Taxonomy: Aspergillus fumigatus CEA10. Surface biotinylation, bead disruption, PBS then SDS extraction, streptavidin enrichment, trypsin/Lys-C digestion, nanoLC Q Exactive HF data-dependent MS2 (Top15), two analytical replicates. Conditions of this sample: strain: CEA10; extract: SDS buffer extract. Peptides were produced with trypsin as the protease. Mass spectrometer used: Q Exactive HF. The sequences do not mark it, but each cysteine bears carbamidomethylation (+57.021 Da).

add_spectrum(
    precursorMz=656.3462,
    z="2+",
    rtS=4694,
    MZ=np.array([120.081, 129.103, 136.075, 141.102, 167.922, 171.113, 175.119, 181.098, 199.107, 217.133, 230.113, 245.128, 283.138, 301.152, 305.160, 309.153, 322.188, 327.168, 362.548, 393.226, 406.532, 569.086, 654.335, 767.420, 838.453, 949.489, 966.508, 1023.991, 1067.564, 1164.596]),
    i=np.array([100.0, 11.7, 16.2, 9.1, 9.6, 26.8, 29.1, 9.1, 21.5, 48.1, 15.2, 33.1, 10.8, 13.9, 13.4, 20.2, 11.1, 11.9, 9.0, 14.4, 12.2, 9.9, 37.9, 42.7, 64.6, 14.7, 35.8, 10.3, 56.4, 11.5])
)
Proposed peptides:
  FPTQALNFAFR - high
Mods: none
Chemical formula: C63H90N16O15
Bonds covered: 8 of 10
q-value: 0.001
Protein match: ADP/ATP translocase (KXV57_002012, A0A9P8NBK9)
Location: 139-149
Peak labels: F immonium 120.08 | y7 838.45 | y9 1067.56 | a2 217.13 | y6 767.42 | y5 654.34 | y8 966.51 | b2 245.13 | y1 175.12 | int PT-CO 171.11 | int PT 199.11 | int PTQ-H2O 309.15 | int TQ 230.11 | y8-NH3 949.49 | y3 393.23 | int TQA 301.15 | y2-NH3 305.16 | int PTQ 327.17 | y2 322.19 | int TQA-H2O 283.14 | int PT-H2O 181.10